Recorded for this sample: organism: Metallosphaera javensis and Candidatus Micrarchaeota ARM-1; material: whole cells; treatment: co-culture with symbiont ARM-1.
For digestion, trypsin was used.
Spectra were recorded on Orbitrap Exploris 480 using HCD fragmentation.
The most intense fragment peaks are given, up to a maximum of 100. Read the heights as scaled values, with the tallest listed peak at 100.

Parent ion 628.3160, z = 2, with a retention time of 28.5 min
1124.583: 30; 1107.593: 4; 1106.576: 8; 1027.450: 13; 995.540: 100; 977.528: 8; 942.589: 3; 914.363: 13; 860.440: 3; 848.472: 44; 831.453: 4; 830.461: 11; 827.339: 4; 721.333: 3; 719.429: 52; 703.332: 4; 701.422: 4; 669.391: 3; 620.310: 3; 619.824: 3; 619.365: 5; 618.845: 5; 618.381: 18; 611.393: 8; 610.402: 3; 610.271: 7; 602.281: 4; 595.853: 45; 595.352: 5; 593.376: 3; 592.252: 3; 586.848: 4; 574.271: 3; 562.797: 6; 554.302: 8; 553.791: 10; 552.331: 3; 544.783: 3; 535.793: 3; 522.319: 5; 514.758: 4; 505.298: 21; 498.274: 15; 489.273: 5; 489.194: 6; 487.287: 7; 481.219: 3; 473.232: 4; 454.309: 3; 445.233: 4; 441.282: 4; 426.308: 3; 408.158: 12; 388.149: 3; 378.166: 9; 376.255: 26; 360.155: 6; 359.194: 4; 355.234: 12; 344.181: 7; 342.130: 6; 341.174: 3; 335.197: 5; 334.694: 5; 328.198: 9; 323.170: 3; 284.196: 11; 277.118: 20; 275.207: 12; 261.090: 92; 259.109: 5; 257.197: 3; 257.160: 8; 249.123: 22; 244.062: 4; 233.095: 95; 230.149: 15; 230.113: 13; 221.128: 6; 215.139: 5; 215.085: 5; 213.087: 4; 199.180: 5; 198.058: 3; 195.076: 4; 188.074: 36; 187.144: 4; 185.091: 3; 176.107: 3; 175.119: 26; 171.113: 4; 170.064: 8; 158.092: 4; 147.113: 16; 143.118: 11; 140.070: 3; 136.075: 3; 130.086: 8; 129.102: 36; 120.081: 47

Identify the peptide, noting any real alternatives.
MEFETIETKK
P(correct): 0.99

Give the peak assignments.
mz,ion
120.08,immonium F
129.10,y1-H2O
130.09,y1-NH3
147.11,y1
187.14,internal-TI-CO
215.14,internal-TI
230.15,internal-TK
233.10,a2
249.12,internal-EF-CO
257.20,y2-H2O
259.11,internal-EF-H2O
261.09,b2
275.21,y2
277.12,internal-EF
344.18,internal-ETI
359.19,internal-ETK
360.16,internal-FET-H2O
376.26,y3
378.17,internal-FET
408.16,b3
487.29,y4-H2O
489.27,y8-H2O²⁺
498.27,y8²⁺
505.30,y4
553.79,y9-H2O²⁺
562.80,y9²⁺
618.38,y5
701.42,y6-H2O
719.43,y6
830.46,y7-H2O
831.45,y7-NH3
848.47,y7
977.53,y8-H2O
995.54,y8
1106.58,y9-H2O
1124.58,y9

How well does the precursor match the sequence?
Compared with the calculated m/z (628.3156), the error amounts to +0.7 ppm.

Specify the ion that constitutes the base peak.
Ion y8 is the peak at m/z 995.540: the last 8 residues (FETIETKK), charge 1+.

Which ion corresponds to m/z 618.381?
m/z 618.381 = y5; the last 5 residues (IETKK), charge 1+.

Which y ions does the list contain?
y1, y2, y3, y4, y5, y6, y7, y8 and y9.